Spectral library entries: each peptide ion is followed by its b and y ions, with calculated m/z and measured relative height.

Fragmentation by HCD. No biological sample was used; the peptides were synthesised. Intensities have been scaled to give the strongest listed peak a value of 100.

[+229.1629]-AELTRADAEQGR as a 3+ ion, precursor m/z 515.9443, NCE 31
175.119	25	y1
301.207	8	b1
360.199	41	y3
400.745	20	b5²⁺
430.250	30	b2
489.242	13	y4
493.777	100	b7²⁺
502.249	58	y9²⁺
529.296	13	b8²⁺
543.334	43	b3
558.791	23	y10²⁺
560.279	74	y5
593.817	51	b9²⁺
623.313	5	y11²⁺
644.382	13	b4
657.846	17	b10²⁺
675.306	21	y6
686.357	27	b11²⁺
746.343	22	y7

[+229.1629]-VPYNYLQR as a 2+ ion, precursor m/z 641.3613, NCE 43
175.119	83	y1
303.178	12	y2
329.239	100	b1
416.262	7	y3
426.291	4	b2
579.325	10	y4
589.355	16	b3
693.368	13	y5
703.398	48	b4
856.431	12	y6
866.461	15	b5
953.484	79	y7

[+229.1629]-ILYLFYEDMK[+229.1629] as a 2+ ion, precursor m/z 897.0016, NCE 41
343.254	100	b1
376.276	38	y1
456.338	88	b2
507.316	60	y2
619.402	67	b3
622.343	15	y3
732.486	38	b4
751.386	10	y4
879.554	19	b5
914.449	19	y5
1061.517	15	y6
1174.602	7	y7
1337.665	5	y8
1450.749	8	y9

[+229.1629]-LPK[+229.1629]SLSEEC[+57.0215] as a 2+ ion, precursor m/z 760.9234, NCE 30
179.048	14	y1
308.091	4	y2
343.254	100	b1
437.134	1	y3
442.802	8	b4²⁺
499.344	26	b5²⁺
524.166	2	y4
542.860	17	b6²⁺
589.800	15	y8²⁺
607.381	48	b7²⁺
671.903	92	b8²⁺
724.282	1	y6
797.565	2	b3
884.597	1	b4
997.681	3	b5
1081.540	1	y7
1084.713	2	b6
1178.592	61	y8
1213.756	2	b7
1342.798	2	b8